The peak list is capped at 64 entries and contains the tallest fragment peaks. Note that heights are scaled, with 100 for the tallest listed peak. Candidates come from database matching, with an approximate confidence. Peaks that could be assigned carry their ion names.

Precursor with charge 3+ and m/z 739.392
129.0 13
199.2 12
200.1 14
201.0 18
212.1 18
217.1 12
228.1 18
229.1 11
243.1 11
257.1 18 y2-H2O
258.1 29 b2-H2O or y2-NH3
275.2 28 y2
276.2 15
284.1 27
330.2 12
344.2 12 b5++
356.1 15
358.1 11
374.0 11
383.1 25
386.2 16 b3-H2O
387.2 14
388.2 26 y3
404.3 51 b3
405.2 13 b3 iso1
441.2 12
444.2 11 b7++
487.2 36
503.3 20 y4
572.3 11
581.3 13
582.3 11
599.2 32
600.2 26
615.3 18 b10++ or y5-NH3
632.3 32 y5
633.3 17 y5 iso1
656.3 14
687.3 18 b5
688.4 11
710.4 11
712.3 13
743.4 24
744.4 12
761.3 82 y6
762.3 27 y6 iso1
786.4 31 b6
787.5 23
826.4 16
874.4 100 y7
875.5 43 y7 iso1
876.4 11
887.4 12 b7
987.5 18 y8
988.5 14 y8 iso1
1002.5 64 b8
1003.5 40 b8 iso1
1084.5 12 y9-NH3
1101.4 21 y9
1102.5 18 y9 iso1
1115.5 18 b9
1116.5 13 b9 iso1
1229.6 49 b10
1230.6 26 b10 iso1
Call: KFQPWVTDINILEEDIQK (prob. 99%)
Modified residues: none
Molecular formula: C102H158N24O31
Monoisotopic mass: 2215.1525 Da
Matched intensity: 63%
Bond coverage: 13 of 17
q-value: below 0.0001
Source protein: Protein translocase subunit SecA (secA, Q10VW7)
Organism: Trichodesmium erythraeum
Order not shown by the fragments: K1-Q3, P4-W5, Q17-K18

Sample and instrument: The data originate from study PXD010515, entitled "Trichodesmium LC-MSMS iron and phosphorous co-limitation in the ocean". The sample material stems from Trichodesmium erythraeum IMS101. Conditions of this sample: strain: IMS101. The proteins underwent trypsin digestion. Instrument of acquisition: Orbitrap Fusion. Fragment m/z values are accurate only to about 0.5.